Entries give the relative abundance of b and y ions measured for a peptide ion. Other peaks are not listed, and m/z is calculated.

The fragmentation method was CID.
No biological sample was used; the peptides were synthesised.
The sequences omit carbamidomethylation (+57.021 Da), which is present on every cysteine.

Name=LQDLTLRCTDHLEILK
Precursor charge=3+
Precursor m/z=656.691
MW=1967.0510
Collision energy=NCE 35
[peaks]
187.14 / 1 [y(3)^2+]; 242.15 / 5 [b(2)]; 260.20 / 3 [y(2)]; 308.21 / 1 [y(5)^2+]; 357.18 / 4 [b(3)]; 373.28 / 2 [y(3)]; 376.74 / 3 [y(6)^2+]; 434.25 / 1 [y(7)^2+]; 470.26 / 2 [b(4)]; 502.32 / 2 [y(4)]
551.29 / 3 [b(9)^2+]; 564.79 / 5 [y(9)^2+]; 571.31 / 6 [b(5)]; 615.41 / 5 [y(5)]; 642.84 / 10 [y(10)^2+]; 677.33 / 6 [b(11)^2+]; 684.39 / 2 [b(6)]; 699.38 / 4 [y(11)^2+]; 733.87 / 4 [b(12)^2+]; 749.91 / 9 [y(12)^2+]
752.47 / 8 [y(6)]; 798.40 / 10 [b(13)^2+]; 806.45 / 20 [y(13)^2+]; 840.49 / 1 [b(7)]; 854.94 / 29 [b(14)^2+]; 863.96 / 100 [y(14)^2+]; 867.49 / 5 [y(7)]; 911.48 / 17 [b(15)^2+]; 927.99 / 17 [y(15)^2+]; 968.54 / 1 [y(8)]
1000.52 / 1 [b(8)]; 1101.57 / 1 [b(9)]; 1128.57 / 1 [y(9)]; 1216.60 / 1 [b(10)]; 1353.66 / 1 [b(11)]; 1466.74 / 1 [b(12)]
//

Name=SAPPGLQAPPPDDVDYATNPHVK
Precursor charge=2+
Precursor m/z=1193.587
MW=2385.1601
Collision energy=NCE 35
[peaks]
383.24 / 1 [y(3)]; 410.20 / 1 [b(5)]; 480.29 / 2 [y(4)]; 523.29 / 1 [b(6)]; 594.34 / 1 [y(5)]; 651.35 / 2 [b(7)]; 687.32 / 1 [y(12)^2+]; 695.38 / 1 [y(6)]; 722.38 / 12 [b(8)]; 766.42 / 1 [y(7)]
784.37 / 1 [y(14)^2+]; 819.44 / 2 [b(9)]; 832.90 / 3 [y(15)^2+]; 868.42 / 1 [y(16)^2+]; 916.49 / 1 [b(10)]; 929.48 / 5 [y(8)]; 932.45 / 1 [y(17)^2+]; 988.99 / 1 [y(18)^2+]; 1013.54 / 1 [b(11)]; 1017.50 / 1 [y(19)^2+]
1044.51 / 1 [y(9)]; 1066.03 / 1 [y(20)^2+]; 1071.00 / 1 [b(21)^2+]; 1114.55 / 100 [y(21)^2+]; 1120.53 / 1 [b(22)^2+]; 1128.57 / 1 [b(12)]; 1143.58 / 2 [y(10)]; 1243.60 / 1 [b(13)]; 1258.61 / 3 [y(11)]; 1342.66 / 1 [b(14)]
1373.63 / 1 [y(12)]; 1457.69 / 2 [b(15)]; 1470.69 / 2 [y(13)]; 1567.74 / 3 [y(14)]; 1620.75 / 1 [b(16)]; 1664.79 / 26 [y(15)]; 1691.79 / 1 [b(17)]; 1735.83 / 4 [y(16)]; 1792.84 / 1 [b(18)]; 1863.89 / 1 [y(17)]
1906.88 / 1 [b(19)]; 1976.97 / 1 [y(18)]
//

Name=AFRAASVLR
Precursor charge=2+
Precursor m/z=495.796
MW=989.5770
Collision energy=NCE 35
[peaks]
175.12 / 51 [y(1)]; 219.11 / 7 [b(2)]; 259.15 / 1 [b(5)^2+]; 273.17 / 1 [y(5)^2+]; 288.20 / 6 [y(2)]; 302.66 / 2 [b(6)^2+]; 308.69 / 1 [y(6)^2+]; 352.20 / 3 [b(7)^2+]; 375.21 / 27 [b(3)]; 386.74 / 9 [y(7)^2+]
387.27 / 11 [y(3)]; 408.74 / 7 [b(8)^2+]; 446.25 / 10 [b(4)]; 460.28 / 21 [y(8)^2+]; 474.30 / 39 [y(4)]; 517.29 / 6 [b(5)]; 545.34 / 34 [y(5)]; 604.32 / 10 [b(6)]; 616.38 / 100 [y(6)]; 703.39 / 60 [b(7)]
772.48 / 3 [y(7)]; 816.47 / 97 [b(8)]
//

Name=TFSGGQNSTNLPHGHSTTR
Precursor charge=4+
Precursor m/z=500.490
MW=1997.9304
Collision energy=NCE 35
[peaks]
175.12 / 1 [y(1)]; 189.11 / 1 [y(3)^2+]; 201.11 / 2 [y(5)^3+]; 220.11 / 1 [y(6)^3+]; 249.12 / 31 [b(2)]; 265.80 / 1 [y(7)^3+]; 276.17 / 3 [y(2)]; 298.15 / 2 [y(8)^3+]; 301.16 / 1 [y(5)^2+]; 336.16 / 4 [b(3)]
373.86 / 3 [y(10)^3+]; 377.21 / 2 [y(3)]; 393.18 / 2 [b(4)]; 398.20 / 6 [y(7)^2+]; 407.54 / 7 [y(11)^3+]; 436.55 / 12 [y(12)^3+]; 446.72 / 15 [y(8)^2+]; 464.25 / 13 [y(4)]; 474.57 / 13 [y(13)^3+]; 512.57 / 1 [b(15)^3+]
517.25 / 2 [y(14)^3+]; 536.26 / 5 [y(15)^3+]; 541.58 / 4 [b(16)^3+]; 555.27 / 12 [y(16)^3+]; 560.29 / 28 [y(10)^2+]; 578.26 / 23 [b(6)]; 584.28 / 100 [y(17)^3+]; 601.31 / 3 [y(5)]; 610.81 / 46 [y(11)^2+]; 633.30 / 7 [y(18)^3+]
654.33 / 19 [y(12)^2+]; 658.33 / 6 [y(6)]; 692.30 / 3 [b(7)]; 711.35 / 12 [y(13)^2+]; 768.35 / 1 [b(15)^2+]; 775.38 / 1 [y(14)^2+]; 779.33 / 1 [b(8)]; 795.39 / 1 [y(7)]; 862.39 / 1 [b(17)^2+]; 875.91 / 1 [y(17)^2+]
880.38 / 1 [b(9)]; 949.45 / 1 [y(18)^2+]; 994.42 / 1 [b(10)]
//

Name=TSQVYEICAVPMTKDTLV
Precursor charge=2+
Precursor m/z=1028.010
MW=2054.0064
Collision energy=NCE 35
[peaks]
317.15 / 1 [b(3)]; 332.22 / 1 [y(3)]; 416.21 / 2 [b(4)]; 447.24 / 1 [y(4)]; 502.28 / 1 [y(9)^2+]; 575.34 / 4 [y(5)]; 579.28 / 2 [b(5)]; 674.35 / 7 [y(12)^2+]; 676.39 / 4 [y(6)]; 708.32 / 3 [b(6)]
807.43 / 3 [y(7)]; 820.41 / 1 [y(14)^2+]; 821.40 / 8 [b(7)]; 862.41 / 6 [b(15)^2+]; 904.48 / 100 [y(8)]; 912.93 / 15 [b(16)^2+]; 933.97 / 3 [y(16)^2+]; 969.47 / 48 [b(17)^2+]; 977.49 / 2 [y(17)^2+]; 981.43 / 3 [b(8)]
1003.55 / 10 [y(9)]; 1052.47 / 6 [b(9)]; 1074.59 / 3 [y(10)]; 1151.54 / 41 [b(10)]; 1234.62 / 10 [y(11)]; 1248.59 / 1 [b(11)]; 1347.70 / 4 [y(12)]; 1379.63 / 2 [b(12)]; 1476.74 / 4 [y(13)]; 1480.68 / 3 [b(13)]
1608.78 / 2 [b(14)]; 1639.81 / 2 [y(14)]; 1723.80 / 1 [b(15)]; 1738.88 / 1 [y(15)]; 1824.85 / 1 [b(16)]
//

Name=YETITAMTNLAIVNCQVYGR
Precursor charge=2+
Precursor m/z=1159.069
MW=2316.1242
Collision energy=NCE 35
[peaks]
394.16 / 2 [b(3)]; 395.20 / 15 [y(3)]; 494.27 / 2 [y(4)]; 507.24 / 3 [b(4)]; 590.30 / 6 [y(10)^2+]; 608.29 / 3 [b(5)]; 622.33 / 4 [y(5)]; 646.84 / 2 [y(11)^2+]; 679.33 / 4 [b(6)]; 754.39 / 3 [y(13)^2+]
782.36 / 19 [y(6)]; 810.37 / 5 [b(7)]; 819.91 / 3 [y(14)^2+]; 855.43 / 1 [y(15)^2+]; 896.40 / 77 [y(7)]; 911.42 / 2 [b(8)]; 962.49 / 3 [y(17)^2+]; 995.47 / 100 [y(8)]; 1013.02 / 6 [y(18)^2+]; 1025.46 / 8 [b(9)]
1077.54 / 6 [y(19)^2+]; 1108.56 / 58 [y(9)]; 1138.54 / 19 [b(10)]; 1179.59 / 52 [y(10)]; 1209.58 / 9 [b(11)]; 1292.68 / 20 [y(11)]; 1322.67 / 11 [b(12)]; 1406.72 / 25 [y(12)]; 1421.73 / 13 [b(13)]; 1507.77 / 29 [y(13)]
1535.78 / 7 [b(14)]; 1638.81 / 18 [y(14)]; 1695.81 / 3 [b(15)]; 1709.85 / 14 [y(15)]; 1810.89 / 11 [y(16)]; 1823.87 / 3 [b(16)]; 1922.94 / 6 [b(17)]; 1923.98 / 6 [y(17)]
//

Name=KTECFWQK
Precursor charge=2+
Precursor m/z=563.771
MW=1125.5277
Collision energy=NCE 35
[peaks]
230.15 / 4 [b(2)]; 275.17 / 4 [y(2)]; 333.65 / 1 [b(5)^2+]; 359.19 / 6 [b(3)]; 384.68 / 1 [y(5)^2+]; 426.69 / 6 [b(6)^2+]; 449.20 / 1 [y(6)^2+]; 461.25 / 9 [y(3)]; 490.72 / 1 [b(7)^2+]; 499.72 / 1 [y(7)^2+]
519.22 / 3 [b(4)]; 608.32 / 8 [y(4)]; 666.29 / 13 [b(5)]; 768.35 / 27 [y(5)]; 852.37 / 20 [b(6)]; 897.39 / 36 [y(6)]; 980.43 / 40 [b(7)]; 998.44 / 100 [y(7)]
//

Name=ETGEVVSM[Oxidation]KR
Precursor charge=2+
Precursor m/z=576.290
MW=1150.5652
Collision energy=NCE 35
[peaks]
175.12 / 9 [y(1)]; 288.12 / 4 [b(3)]; 303.21 / 9 [y(2)]; 318.68 / 3 [y(5)^2+]; 417.16 / 4 [b(4)]; 432.73 / 16 [y(7)^2+]; 450.25 / 9 [y(3)]; 461.24 / 90 [y(8)^2+]; 489.23 / 6 [b(9)^2+]; 511.77 / 47 [y(9)^2+]
516.23 / 26 [b(5)]; 537.28 / 100 [y(4)]; 615.30 / 5 [b(6)]; 636.35 / 71 [y(5)]; 735.42 / 48 [y(6)]; 849.37 / 5 [b(8)]; 864.46 / 5 [y(7)]; 921.48 / 10 [y(8)]; 977.46 / 8 [b(9)]; 1022.53 / 7 [y(9)]
//

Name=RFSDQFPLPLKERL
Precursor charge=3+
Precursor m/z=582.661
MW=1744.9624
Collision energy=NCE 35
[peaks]
273.17 / 1 [y(4)^2+]; 288.20 / 2 [y(2)]; 304.18 / 1 [b(2)]; 317.65 / 1 [b(5)^2+]; 329.72 / 1 [y(5)^2+]; 378.24 / 52 [y(6)^2+]; 391.19 / 8 [b(6)^2+]; 391.21 / 8 [b(3)]; 417.25 / 6 [y(3)]; 434.78 / 1 [y(7)^2+]
439.71 / 31 [b(7)^2+]; 483.31 / 24 [y(8)^2+]; 496.25 / 2 [b(8)^2+]; 506.24 / 18 [b(4)]; 544.78 / 1 [b(9)^2+]; 545.34 / 53 [y(4)]; 556.84 / 5 [y(9)^2+]; 601.32 / 1 [b(10)^2+]; 620.87 / 11 [y(10)^2+]; 634.29 / 33 [b(5)]
658.42 / 9 [y(5)]; 665.37 / 1 [b(11)^2+]; 678.39 / 1 [y(11)^2+]; 721.90 / 1 [y(12)^2+]; 729.89 / 3 [b(12)^2+]; 755.48 / 100 [y(6)]; 781.36 / 56 [b(6)]; 795.44 / 3 [y(13)^2+]; 868.56 / 7 [y(7)]; 878.42 / 1 [b(7)]
965.61 / 19 [y(8)]; 991.50 / 21 [b(8)]; 1112.68 / 1 [y(9)]; 1201.64 / 1 [b(10)]; 1240.74 / 1 [y(10)]; 1355.77 / 1 [y(11)]; 1442.80 / 1 [y(12)]
//

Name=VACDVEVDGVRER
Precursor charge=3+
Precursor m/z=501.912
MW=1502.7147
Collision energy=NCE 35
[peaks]
171.11 / 5 [b(2)]; 175.12 / 1 [y(1)]; 280.17 / 1 [y(4)^2+]; 304.16 / 1 [y(2)]; 308.68 / 3 [y(5)^2+]; 331.14 / 3 [b(3)]; 366.19 / 1 [y(6)^2+]; 415.73 / 2 [y(7)^2+]; 446.17 / 2 [b(4)]; 460.26 / 1 [y(3)]
480.25 / 7 [y(8)^2+]; 529.78 / 7 [y(9)^2+]; 545.24 / 1 [b(5)]; 559.33 / 1 [y(4)]; 587.30 / 21 [y(10)^2+]; 600.79 / 1 [b(11)^2+]; 616.35 / 1 [y(5)]; 665.31 / 1 [b(12)^2+]; 667.31 / 100 [y(11)^2+]; 674.28 / 1 [b(6)]
702.83 / 17 [y(12)^2+]; 773.35 / 1 [b(7)]; 830.45 / 1 [y(7)]; 888.38 / 1 [b(8)]
//

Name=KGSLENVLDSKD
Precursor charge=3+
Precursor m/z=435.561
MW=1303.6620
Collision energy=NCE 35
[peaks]
131.57 / 1 [y(2)^2+]; 134.04 / 4 [y(1)]; 175.09 / 1 [y(3)^2+]; 186.12 / 1 [b(2)]; 193.62 / 1 [b(4)^2+]; 258.14 / 1 [b(5)^2+]; 262.14 / 6 [y(2)]; 273.16 / 1 [b(3)]; 289.15 / 53 [y(5)^2+]; 315.17 / 4 [b(6)^2+]
338.68 / 5 [y(6)^2+]; 349.17 / 10 [y(3)]; 364.70 / 48 [b(7)^2+]; 386.24 / 4 [b(4)]; 395.70 / 5 [y(7)^2+]; 421.24 / 44 [b(8)^2+]; 460.22 / 1 [y(8)^2+]; 464.20 / 92 [y(4)]; 478.76 / 8 [b(9)^2+]; 515.28 / 5 [b(5)]
522.27 / 9 [b(10)^2+]; 560.28 / 2 [y(10)^2+]; 577.28 / 100 [y(5)]; 586.32 / 20 [b(11)^2+]; 588.79 / 4 [y(11)^2+]; 629.33 / 34 [b(6)]; 676.35 / 2 [y(6)]; 728.39 / 52 [b(7)]; 790.39 / 1 [y(7)]; 841.48 / 1 [b(8)]
919.44 / 1 [y(8)]; 956.50 / 1 [b(9)]; 1043.54 / 2 [b(10)]; 1119.55 / 1 [y(10)]
//

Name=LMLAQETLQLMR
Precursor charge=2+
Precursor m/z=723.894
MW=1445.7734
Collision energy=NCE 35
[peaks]
245.13 / 21 [b(2)]; 306.16 / 37 [y(2)]; 358.22 / 23 [b(3)]; 381.22 / 2 [y(6)^2+]; 419.24 / 61 [y(3)]; 429.25 / 18 [b(4)]; 509.77 / 13 [y(8)^2+]; 545.29 / 6 [y(9)^2+]; 547.30 / 90 [y(4)]; 557.31 / 21 [b(5)]
601.83 / 53 [y(10)^2+]; 660.39 / 44 [y(5)]; 667.35 / 10 [y(11)^2+]; 686.35 / 26 [b(6)]; 761.43 / 77 [y(6)]; 787.40 / 20 [b(7)]; 890.48 / 95 [y(7)]; 900.49 / 36 [b(8)]; 1018.53 / 100 [y(8)]; 1028.54 / 42 [b(9)]
1089.57 / 74 [y(9)]; 1141.63 / 46 [b(10)]; 1202.66 / 49 [y(10)]; 1272.67 / 33 [b(11)]; 1333.70 / 1 [y(11)]
//

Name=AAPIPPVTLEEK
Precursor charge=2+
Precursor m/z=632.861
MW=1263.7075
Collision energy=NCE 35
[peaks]
240.13 / 2 [b(3)]; 276.16 / 1 [y(2)]; 353.22 / 9 [b(4)]; 405.20 / 1 [y(3)]; 450.27 / 1 [b(5)]; 456.76 / 12 [y(8)^2+]; 513.30 / 1 [y(9)^2+]; 518.28 / 1 [y(4)]; 547.32 / 1 [b(6)]; 561.82 / 100 [y(10)^2+]
597.34 / 1 [y(11)^2+]; 619.33 / 1 [y(5)]; 646.39 / 1 [b(7)]; 718.40 / 1 [y(6)]; 747.44 / 1 [b(8)]; 815.45 / 1 [y(7)]; 860.52 / 1 [b(9)]; 912.50 / 39 [y(8)]; 989.57 / 1 [b(10)]; 1025.59 / 1 [y(9)]
1118.61 / 1 [b(11)]; 1122.64 / 1 [y(10)]
//

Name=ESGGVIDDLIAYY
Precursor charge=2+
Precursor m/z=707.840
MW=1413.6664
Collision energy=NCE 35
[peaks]
217.08 / 1 [b(2)]; 274.10 / 1 [b(3)]; 331.12 / 1 [b(4)]; 345.14 / 30 [y(2)]; 416.18 / 23 [y(3)]; 430.19 / 5 [b(5)]; 529.27 / 11 [y(4)]; 543.28 / 10 [b(6)]; 642.35 / 3 [y(5)]; 658.30 / 5 [b(7)]
757.38 / 3 [y(6)]; 773.33 / 2 [b(8)]; 872.40 / 13 [y(7)]; 886.42 / 15 [b(9)]; 985.49 / 10 [y(8)]; 999.50 / 68 [b(10)]; 1070.54 / 100 [b(11)]; 1084.56 / 1 [y(9)]; 1141.58 / 1 [y(10)]; 1198.60 / 1 [y(11)]
1233.60 / 77 [b(12)]; 1285.63 / 1 [y(12)]
//